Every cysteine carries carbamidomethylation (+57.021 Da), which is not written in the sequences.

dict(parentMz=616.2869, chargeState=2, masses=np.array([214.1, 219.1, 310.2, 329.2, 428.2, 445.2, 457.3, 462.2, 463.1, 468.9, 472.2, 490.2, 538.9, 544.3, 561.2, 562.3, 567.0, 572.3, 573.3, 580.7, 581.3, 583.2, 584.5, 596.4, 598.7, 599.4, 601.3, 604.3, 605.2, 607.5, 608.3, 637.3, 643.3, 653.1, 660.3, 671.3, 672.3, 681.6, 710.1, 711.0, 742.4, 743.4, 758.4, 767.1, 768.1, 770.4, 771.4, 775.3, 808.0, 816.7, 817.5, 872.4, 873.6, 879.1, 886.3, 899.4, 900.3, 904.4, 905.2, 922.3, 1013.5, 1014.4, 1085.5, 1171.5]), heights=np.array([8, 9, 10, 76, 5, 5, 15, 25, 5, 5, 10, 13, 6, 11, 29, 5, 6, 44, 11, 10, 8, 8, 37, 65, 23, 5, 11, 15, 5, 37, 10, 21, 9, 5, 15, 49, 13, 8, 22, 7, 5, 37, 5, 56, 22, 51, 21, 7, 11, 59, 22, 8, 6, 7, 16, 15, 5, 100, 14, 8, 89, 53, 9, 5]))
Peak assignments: 310.2: y2; 457.3: y3; 572.3: y4; 671.3: y5; 770.4: y6; 899.4: y7; 1013.5: y8; 580.7: y9++; 219.1: b2; 462.2: b4; 561.2: b5; 660.3: b6; 775.3: b7; 922.3: b8; 1085.5: b9; 445.2: b4-NH3; 643.3: b6-NH3; 758.4: b7-NH3; 904.4: b8-H2O; 607.5: prec-H2O++; 463.1: b4 M+1; 562.3: b5 M+1; 573.3: y4 M+1; 672.3: y5 M+1; 771.4: y6 M+1; 900.3: y7 M+1; 905.2: b8-H2O M+1; 1014.4: y8 M+1
Candidates, best first: {"AM(ox)NEVVDFYK": 0.99}
Mods: oxidation on M2; Intensity explained: 51%; Bond coverage: 9 of 9; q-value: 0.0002; Protein match: Aminotransferase class I/classII large domain-containing protein (KP509_13G050800, A0A8T2TFE8); Location: 412-421; Protein's organism: Ceratopteris richardii; Precursor neutral mass: 1230.559 Da

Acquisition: The origin of the sample is Ceratopteris richardii. Sample conditions: run type: fraction series; material: frond extract; extract: native extract, size exclusion chromatography. The sample was digested using trypsin. MS/MS acquired on Orbitrap Fusion. Fragment masses are of low resolution, good to about 0.5 m/z.